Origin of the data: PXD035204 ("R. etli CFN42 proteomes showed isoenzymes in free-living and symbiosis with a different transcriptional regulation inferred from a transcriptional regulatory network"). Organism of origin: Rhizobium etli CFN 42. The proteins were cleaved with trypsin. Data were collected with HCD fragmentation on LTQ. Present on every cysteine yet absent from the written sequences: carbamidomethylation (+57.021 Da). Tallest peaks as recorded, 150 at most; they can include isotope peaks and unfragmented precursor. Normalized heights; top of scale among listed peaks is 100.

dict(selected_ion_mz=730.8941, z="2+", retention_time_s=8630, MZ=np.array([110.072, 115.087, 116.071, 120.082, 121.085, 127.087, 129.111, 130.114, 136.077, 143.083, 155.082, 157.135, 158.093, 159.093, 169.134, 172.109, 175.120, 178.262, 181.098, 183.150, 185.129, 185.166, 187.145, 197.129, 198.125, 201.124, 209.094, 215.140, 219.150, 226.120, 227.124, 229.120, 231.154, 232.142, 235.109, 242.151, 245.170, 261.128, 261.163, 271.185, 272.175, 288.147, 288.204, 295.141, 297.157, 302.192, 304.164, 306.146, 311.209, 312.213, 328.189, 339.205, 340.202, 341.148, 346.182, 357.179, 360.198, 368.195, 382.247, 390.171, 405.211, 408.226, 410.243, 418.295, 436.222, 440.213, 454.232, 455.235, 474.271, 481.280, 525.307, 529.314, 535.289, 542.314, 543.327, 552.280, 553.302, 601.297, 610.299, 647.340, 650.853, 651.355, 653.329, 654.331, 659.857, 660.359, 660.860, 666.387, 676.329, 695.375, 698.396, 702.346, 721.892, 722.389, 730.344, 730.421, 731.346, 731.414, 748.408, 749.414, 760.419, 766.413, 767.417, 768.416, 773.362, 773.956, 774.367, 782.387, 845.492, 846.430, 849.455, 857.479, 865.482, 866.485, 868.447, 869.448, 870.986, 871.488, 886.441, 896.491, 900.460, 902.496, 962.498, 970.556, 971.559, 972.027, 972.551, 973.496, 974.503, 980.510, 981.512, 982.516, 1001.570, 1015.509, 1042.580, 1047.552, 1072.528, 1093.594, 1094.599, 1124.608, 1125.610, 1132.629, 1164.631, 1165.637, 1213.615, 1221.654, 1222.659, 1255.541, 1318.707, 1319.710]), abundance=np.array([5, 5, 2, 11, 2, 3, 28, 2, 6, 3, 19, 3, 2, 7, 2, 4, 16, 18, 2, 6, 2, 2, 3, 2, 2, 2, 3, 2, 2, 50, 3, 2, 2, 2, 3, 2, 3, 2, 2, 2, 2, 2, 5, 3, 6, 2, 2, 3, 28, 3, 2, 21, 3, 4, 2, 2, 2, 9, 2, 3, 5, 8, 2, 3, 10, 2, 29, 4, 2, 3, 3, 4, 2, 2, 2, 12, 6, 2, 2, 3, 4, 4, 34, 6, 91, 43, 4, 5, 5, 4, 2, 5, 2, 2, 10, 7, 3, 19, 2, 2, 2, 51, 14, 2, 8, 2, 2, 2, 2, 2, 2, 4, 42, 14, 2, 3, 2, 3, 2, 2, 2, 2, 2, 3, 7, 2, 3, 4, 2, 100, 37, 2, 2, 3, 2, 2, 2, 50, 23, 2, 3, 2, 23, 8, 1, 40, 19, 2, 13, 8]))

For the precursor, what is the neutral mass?
It comes to 1459.774 Da, via (m/z − 1.00728) × 2.

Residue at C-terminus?
Arginine (R).

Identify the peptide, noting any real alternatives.
1. AAPGAIDVLTFTER 99%

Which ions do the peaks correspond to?
115.087 [a2]; 120.082 [imm(F)]; 121.085 [imm(F) isotope]; 127.087 [internal PG-CO]; 143.083 [b2]; 155.082 [internal PG]; 157.135 [internal AI-CO]; 158.093 [y1-NH3]; 175.120 [y1]; 185.129 [internal AI]; 187.145 [internal LT-CO]; 197.129 [internal LT-H2O]; 201.124 [internal ID-CO]; 215.140 [internal LT]; 226.120 [internal APG]; 227.124 [internal APG isotope]; 229.120 [internal ID]; 242.151 [internal GAI]; 297.157 [b4]; 304.164 [y2]; 328.189 [internal IDV]; 339.205 [internal PGAI]; 340.202 [a5]; 357.179 [internal GAID]; 368.195 [b5]; 405.211 [y3]; 454.232 [internal PGAID]; 455.235 [internal PGAID isotope]; 481.280 [b6]; 552.280 [y4]; 553.302 [internal PGAIDV]; 650.853 [y12-H2O^2]; 651.355 [y12-H2O^2 isotope]; 653.329 [y5]; 654.331 [y5 isotope]; 659.857 [y12^2]; 660.359 [y12^2 isotope]; 660.860 [y12^2 2nd isotope]; 695.375 [b8]; 721.892 [precursor-H2O^2]; 722.389 [precursor-H2O^2 isotope]; 748.408 [y6-H2O]; 766.413 [y6]; 767.417 [y6 isotope]; 768.416 [y6 2nd isotope]; 865.482 [y7]; 866.485 [y7 isotope]; 962.498 [y8-H2O]; 980.510 [y8]; 981.512 [y8 isotope]; 982.516 [y8 2nd isotope]; 1093.594 [y9]; 1094.599 [y9 isotope]; 1164.631 [y10]; 1165.637 [y10 isotope]; 1221.654 [y11]; 1222.659 [y11 isotope]; 1318.707 [y12]; 1319.710 [y12 isotope]

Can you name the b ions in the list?
b2, b4, b5, b6 and b8.

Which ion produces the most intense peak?
m/z 980.510 is due to y8, that is, the last 8 residues (DVLTFTER), charge 1+.

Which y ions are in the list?
y1, y2, y3, y4, y5, y6, y7, y8, y9, y10, y11 and y12.

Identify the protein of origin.
Hypothetical conserved protein (RHE_PE00010, Q2K005), residues 590 to 603.